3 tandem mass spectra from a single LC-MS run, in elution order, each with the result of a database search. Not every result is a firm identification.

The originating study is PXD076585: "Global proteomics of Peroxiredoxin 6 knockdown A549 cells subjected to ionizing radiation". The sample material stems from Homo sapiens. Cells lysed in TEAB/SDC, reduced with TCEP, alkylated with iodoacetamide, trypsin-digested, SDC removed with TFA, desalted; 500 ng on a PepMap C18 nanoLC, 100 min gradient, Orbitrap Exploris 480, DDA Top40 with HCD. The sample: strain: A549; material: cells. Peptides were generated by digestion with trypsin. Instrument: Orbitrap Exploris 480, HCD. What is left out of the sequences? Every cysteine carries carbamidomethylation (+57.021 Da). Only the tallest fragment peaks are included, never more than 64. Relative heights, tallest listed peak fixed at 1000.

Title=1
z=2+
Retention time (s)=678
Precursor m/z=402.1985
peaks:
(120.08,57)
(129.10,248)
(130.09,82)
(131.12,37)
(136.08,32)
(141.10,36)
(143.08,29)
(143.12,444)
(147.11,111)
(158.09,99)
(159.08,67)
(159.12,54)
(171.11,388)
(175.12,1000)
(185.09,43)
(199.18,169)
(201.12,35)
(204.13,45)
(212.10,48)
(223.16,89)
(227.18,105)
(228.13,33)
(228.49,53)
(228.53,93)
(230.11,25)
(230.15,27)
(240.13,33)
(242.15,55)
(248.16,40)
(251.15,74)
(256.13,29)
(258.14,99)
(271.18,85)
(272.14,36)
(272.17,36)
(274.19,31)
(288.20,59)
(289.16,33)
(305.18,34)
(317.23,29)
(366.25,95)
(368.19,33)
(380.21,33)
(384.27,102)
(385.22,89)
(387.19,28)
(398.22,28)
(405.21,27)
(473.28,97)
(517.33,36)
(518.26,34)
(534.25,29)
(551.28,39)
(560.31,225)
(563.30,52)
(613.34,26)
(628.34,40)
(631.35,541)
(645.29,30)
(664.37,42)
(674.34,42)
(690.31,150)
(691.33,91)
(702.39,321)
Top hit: LGDDEVR
Match confidence: tentative, 60%
Not ruled out: -
Peak assignments: 143.12 is a2; 158.09 is y1-NH3; 171.11 is b2; 175.12 is y1; 258.14 is a3; 274.19 is y2; 385.22 is y3-H2O; 518.26 is y4; 690.31 is y6

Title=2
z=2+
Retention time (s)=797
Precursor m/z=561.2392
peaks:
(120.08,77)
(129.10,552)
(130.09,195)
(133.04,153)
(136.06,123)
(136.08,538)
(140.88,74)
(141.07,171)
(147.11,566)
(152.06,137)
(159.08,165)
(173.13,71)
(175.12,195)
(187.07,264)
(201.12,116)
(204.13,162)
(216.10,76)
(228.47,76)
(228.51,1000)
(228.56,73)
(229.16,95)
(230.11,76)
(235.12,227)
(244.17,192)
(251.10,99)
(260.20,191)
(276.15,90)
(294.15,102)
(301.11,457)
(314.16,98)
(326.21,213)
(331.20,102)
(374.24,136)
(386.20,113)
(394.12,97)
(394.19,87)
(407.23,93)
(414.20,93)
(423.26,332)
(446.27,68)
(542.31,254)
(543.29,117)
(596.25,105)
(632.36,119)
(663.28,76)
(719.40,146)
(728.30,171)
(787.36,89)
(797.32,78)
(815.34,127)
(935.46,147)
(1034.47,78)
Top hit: no confident match

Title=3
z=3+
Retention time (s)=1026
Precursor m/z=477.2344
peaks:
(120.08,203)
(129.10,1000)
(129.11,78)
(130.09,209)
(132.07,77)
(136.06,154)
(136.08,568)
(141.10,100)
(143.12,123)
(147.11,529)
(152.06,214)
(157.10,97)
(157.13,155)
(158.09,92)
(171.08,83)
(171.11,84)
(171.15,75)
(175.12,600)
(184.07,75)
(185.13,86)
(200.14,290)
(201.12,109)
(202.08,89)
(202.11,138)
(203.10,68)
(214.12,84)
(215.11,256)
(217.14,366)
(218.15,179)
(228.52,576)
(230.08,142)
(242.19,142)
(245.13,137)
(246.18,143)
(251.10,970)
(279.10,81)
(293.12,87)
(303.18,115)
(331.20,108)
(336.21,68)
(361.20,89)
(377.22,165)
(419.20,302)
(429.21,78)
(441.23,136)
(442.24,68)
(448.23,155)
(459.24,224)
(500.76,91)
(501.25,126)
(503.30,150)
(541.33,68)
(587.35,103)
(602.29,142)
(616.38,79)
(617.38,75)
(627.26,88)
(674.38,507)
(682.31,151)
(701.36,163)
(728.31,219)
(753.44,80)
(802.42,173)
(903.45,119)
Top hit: unidentified